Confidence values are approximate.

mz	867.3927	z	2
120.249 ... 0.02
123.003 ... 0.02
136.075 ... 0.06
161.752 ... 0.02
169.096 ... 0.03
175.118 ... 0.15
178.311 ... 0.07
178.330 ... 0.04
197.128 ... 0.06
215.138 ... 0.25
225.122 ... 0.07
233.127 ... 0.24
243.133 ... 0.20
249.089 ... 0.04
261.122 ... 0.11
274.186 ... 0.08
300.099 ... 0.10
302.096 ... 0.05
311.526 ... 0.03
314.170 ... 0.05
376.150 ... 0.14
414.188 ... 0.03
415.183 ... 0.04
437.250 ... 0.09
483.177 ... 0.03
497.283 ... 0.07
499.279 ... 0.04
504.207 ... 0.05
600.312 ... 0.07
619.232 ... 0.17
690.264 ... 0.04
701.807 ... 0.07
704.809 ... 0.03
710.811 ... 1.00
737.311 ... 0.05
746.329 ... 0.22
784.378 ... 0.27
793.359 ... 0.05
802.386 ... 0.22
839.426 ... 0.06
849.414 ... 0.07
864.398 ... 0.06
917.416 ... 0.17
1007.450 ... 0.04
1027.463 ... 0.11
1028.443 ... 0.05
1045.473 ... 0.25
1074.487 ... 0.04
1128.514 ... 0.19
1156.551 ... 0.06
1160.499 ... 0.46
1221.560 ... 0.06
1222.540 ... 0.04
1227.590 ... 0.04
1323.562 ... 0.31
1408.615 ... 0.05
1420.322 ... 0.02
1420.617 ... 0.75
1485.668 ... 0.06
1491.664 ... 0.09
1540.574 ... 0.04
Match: ELAPYDQDW(ox)YYVR (confidence 90%)
Modifications: oxidation on W9
Formula: C81H108N18O25
Calculated monoisotopic mass: 1732.7733 Da
Intensity explained: 74%
Cleavages seen: 11 of 12
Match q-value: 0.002
Stretches of unproven order: E1-L2
Explained peaks: 710.811 is y10++ | 1420.617 is y10 | 1160.499 is y8 | 1323.562 is y9 | 215.138 is a2 | 1045.473 is y7 | 233.127 is internal PY-CO | 746.329 is y11++ | 802.386 is y5 | 243.133 is b2 | 917.416 is y6 | 619.232 is internal PYDQD | 175.118 is y1 | 376.150 is internal PYD | 1027.463 is y7-H2O | 261.122 is internal PY | 1491.664 is y11 | 437.250 is y3 | 274.186 is y2 | 701.807 is y10-H2O++ | 600.312 is y4 | 225.122 is b2-H2O | 136.075 is imm(Y) | 1028.443 is y7-NH3 | 314.170 is b3 | 504.207 is internal PYDQ | 169.096 is internal AP

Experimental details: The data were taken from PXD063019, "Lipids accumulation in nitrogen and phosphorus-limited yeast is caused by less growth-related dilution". Species in the dataset: Yarrowia lipolytica and Rhodotorula toruloides. Sample details: strain: IFO0880; material: cells; method: label-free data-dependent acquisition, Orbitrap Fusion Lumos. Protein cleavage by trypsin. Precursors were fragmented using HCD.